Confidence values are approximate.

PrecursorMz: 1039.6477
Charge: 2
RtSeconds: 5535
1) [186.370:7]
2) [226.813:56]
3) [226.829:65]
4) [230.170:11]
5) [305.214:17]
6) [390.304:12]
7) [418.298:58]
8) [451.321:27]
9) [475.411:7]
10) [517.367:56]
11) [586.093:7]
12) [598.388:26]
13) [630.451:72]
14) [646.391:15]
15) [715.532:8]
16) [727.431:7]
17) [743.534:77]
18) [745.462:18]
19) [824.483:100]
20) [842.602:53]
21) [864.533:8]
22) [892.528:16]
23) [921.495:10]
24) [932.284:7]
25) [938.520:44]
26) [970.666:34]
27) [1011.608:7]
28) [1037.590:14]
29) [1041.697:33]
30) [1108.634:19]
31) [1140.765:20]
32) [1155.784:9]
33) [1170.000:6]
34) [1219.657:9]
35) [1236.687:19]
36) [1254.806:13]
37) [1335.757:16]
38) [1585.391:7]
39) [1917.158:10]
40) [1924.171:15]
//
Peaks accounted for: y1 +K[+304.2071] (451.32); y2 +F (598.39); y3 +E (727.43); y4 +P (824.48); y5 +N (938.52); y6 +V (1037.59); y7 +A (1108.63); y8 +Q (1236.69); y9 +V (1335.76); b1 +[+304.2071]-L (418.30); b2 +V (517.37); b3 +L (630.45); b4 +L (743.53); b5 +V (842.60); b6 +Q (970.67); b7 +A (1041.70); b8 +V (1140.77); b9 +N (1254.81); y5-NH3 (921.50); y8-NH3 (1219.66); a1 (390.30); tag ion (305.21)
Potential peptides:
  [+304.2071]-LVLLVQAVNPEFK[+304.2071] (near certain, 99%)
Share of listed intensity explained: 72%
Bonds covered: 12 of 12
Observed mass: 2077.281 Da

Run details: Peptides were produced with trypsin as the protease. Analysis was carried out on Orbitrap Fusion Lumos.